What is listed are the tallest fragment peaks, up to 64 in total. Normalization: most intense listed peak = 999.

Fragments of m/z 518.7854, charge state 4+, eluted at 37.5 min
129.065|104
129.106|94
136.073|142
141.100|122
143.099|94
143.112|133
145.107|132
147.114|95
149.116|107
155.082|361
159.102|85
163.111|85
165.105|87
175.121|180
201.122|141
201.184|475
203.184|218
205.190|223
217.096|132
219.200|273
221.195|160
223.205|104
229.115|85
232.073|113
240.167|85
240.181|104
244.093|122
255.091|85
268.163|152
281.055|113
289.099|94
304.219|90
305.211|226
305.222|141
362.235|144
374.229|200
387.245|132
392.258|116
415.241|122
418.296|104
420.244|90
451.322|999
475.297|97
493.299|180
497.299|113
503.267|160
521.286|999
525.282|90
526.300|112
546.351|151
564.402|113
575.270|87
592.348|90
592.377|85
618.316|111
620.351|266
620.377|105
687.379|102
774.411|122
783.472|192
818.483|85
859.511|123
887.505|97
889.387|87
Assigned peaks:
- y1 +K[+304.2054], 451.322
- y2 +L, 564.402
- b2 +[+304.2054]-SE, 521.286
- b3 +V, 620.351
- b6 +PGI, 887.505
- b2-H2O, 503.267
- a2, 493.299
- int. GAD, 244.093
- int. PGI, 268.163
- cleaved tag, 305.211
Leading candidate: [+304.2054]-SEVPGIFC[+57.0215]AGADLK[+304.2054], 90%
Modified residues: an iTRAQ 8-plex tag on the N-terminus, carbamidomethylation on C8 and an iTRAQ 8-plex tag on K14 | Chemical formula: C78[13C]14H150N22[15N]2O27S | Monoisotopic mass: 2071.1233 Da | Backbone bonds with an ion: 5 of 13 | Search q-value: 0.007 | Organism: Felis catus | Measured neutral mass: 2071.112 Da | Residues whose order the peaks leave open: S1-E2, P4-I6, F7-D12

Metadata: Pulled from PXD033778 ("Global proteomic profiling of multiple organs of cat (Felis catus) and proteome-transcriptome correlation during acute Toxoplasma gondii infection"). Sample origin: Felis catus. Recorded for this sample: time: 7 days post-infection. Proteins were proteolysed with trypsin. The peptides were measured on TripleTOF 5600.